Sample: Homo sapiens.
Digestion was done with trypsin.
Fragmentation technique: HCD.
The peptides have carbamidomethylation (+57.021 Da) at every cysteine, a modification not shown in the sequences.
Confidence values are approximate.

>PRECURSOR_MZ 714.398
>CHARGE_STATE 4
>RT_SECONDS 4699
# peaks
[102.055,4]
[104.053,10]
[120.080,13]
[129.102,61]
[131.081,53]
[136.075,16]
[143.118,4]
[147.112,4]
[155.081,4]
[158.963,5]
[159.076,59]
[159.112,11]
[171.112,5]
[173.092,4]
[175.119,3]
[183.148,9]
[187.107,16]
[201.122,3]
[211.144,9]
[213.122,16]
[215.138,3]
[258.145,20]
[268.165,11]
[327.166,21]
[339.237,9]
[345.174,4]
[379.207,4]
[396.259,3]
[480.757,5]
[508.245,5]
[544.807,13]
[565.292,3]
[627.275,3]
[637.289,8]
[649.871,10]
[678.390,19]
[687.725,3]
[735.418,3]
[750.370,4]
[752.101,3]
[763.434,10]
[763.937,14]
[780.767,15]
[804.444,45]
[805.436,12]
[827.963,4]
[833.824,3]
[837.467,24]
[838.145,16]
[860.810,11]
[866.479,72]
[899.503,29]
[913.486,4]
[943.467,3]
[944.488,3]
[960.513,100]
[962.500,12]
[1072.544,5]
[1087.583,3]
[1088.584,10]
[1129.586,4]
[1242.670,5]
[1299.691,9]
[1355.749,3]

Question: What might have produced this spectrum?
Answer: SAVSVASLRSELEGLGPLKPILEEFGR [very high, 99%]

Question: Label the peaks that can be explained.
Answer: immonium E at 102.06, immonium F at 120.08, a2 at 131.08, internal AV-CO at 143.12, internal GP at 155.08, b2 at 159.08, internal VS-CO at 159.11, internal AV at 171.11, y1 at 175.12, internal PL-CO at 183.15, internal VS at 187.11, internal SL at 201.12, internal PL at 211.14, b3 at 258.15, internal LGP at 268.17, b4-H2O at 327.17, internal PLK at 339.24, b4 at 345.17, y3 at 379.21, internal GPLK at 396.26, y8++ at 480.76, y4 at 508.25, y9++ at 544.81, y5 at 637.29, y11++ at 649.87, y12++ at 678.39, y6 at 750.37, y14++ at 763.43, y14++ 13C at 763.94, y21+++ at 780.77, y22+++ at 804.44, y15++ at 827.96, y23+++ at 837.47, y24+++ at 866.48, y25+++ at 899.50, y8 at 960.51, b11 at 1087.58, y12 at 1355.75

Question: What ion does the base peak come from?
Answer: Identity of m/z 960.513: y8 - the last 8 residues (PILEEFGR), charge 1+.

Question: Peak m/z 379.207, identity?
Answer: The peak at m/z 379.207 is y3: the last 3 residues (FGR), charge 1+.